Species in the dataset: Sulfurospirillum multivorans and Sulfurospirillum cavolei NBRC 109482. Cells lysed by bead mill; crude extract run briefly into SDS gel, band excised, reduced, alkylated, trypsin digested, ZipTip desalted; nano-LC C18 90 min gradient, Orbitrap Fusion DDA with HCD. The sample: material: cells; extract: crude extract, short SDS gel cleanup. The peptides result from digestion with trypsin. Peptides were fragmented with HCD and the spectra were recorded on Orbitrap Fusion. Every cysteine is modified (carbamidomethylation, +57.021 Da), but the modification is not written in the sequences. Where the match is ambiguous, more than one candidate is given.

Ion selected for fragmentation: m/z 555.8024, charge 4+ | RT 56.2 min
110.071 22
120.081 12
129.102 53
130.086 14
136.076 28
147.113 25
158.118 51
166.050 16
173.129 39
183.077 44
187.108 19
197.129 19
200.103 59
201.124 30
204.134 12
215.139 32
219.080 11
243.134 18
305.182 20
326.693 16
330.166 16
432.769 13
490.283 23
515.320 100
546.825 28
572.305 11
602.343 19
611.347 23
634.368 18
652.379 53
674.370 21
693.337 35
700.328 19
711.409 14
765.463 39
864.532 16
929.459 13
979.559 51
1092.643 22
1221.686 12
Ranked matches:
- AQADKEGVSLEIDVIHPLTGK: 99%
Mods: none | Molecular formula: C97H162N26O33 | Theoretical neutral mass: 2219.1798 Da | Precursor error: +0.3 ppm | Intensity explained: 80% | Backbone bonds with an ion: 13 of 20 | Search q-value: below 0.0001 | Protein's organism: Sulfurospirillum multivorans
Matched peaks:
147.113  y1
204.134  y2
305.182  y3
515.320  y5
652.379  y6
326.693  y6 2+
765.463  y7
864.532  y8
432.769  y8 2+
979.559  y9
490.283  y9 2+
1092.643  y10
546.825  y10 2+
1221.686  y11
611.347  y11 2+
711.409  y13 2+
674.370  y19 3+
200.103  b2
700.328  b7
129.102  y1-H2O
130.086  y1-NH3
187.108  y2-NH3
201.124  y4-NH3 2+
634.368  y6-H2O
602.343  y11-H2O 2+
183.077  b2-NH3
197.129  int LT-H2O
215.139  int LT
243.134  int LE
330.166  int SLE
110.071  immonium H